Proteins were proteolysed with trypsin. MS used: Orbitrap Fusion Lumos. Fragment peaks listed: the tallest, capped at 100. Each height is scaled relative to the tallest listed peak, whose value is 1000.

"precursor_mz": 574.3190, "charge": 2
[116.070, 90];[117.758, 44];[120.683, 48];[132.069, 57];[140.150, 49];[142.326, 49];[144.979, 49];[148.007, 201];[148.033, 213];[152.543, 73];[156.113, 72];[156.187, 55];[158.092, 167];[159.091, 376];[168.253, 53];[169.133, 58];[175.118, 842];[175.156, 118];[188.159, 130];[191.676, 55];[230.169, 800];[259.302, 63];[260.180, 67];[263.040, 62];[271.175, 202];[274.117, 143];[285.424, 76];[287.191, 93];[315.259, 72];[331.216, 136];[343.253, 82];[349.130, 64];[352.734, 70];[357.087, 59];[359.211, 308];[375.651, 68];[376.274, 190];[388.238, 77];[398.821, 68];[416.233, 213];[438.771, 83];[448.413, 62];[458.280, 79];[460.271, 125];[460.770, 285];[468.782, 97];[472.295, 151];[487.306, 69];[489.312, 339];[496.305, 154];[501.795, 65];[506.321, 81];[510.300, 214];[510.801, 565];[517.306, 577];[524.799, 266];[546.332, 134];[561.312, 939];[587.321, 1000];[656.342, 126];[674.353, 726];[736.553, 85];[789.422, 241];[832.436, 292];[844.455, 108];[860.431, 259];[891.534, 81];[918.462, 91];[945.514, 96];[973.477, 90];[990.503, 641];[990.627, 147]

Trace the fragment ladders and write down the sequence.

The precursor appears at m/z 574.3190 with charge 2+; its neutral mass is 1146.623 Da.

y series | from C-terminus | start H2O + H+ (19.018):
y1 175.118: +156.100 = R
y ion 561.312: +386.194 = unidentified residues
y ion 789.422: +228.110 = perhaps D + L/I, or E + V, or M + P (order unknown)
MH+ - last y ion: 358.21 = E with the terminal +229.16

The b ladder begins at 1.007 (a proton) and is read from the N-terminus:
b1 359.211: +358.204 = E with the terminal +229.16
b2 472.295: +113.084 = L/I
b3 587.321: +115.026 = D
b4 674.353: +87.032 = S
b5 860.431: +186.078 = W
From the final b ion to the full peptide (MH+, water subtracted): 269.19 = perhaps L/I + R (order unknown)

Between the cleavages of b 860.431 and y 175.118, by the precursor mass: 113.09 = L/I

The spectrum is assigned to [TMT6plex]-ELDSWLR, calculated mass 1146.624 Da. Caveat: nothing in these steps tells L from I.

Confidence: strong, 95%
Peaks accounted for:
mz,ion
175.12,y_1
561.31,y_4
789.42,y_6
359.21,b_1
472.30,b_2
587.32,b_3
674.35,b_4
860.43,b_5
158.09,y_1-NH3
271.18,y_2-NH3
656.34,b_4-H2O
331.22,a_1
832.44,a_5
159.09,immonium W
230.17,intact tag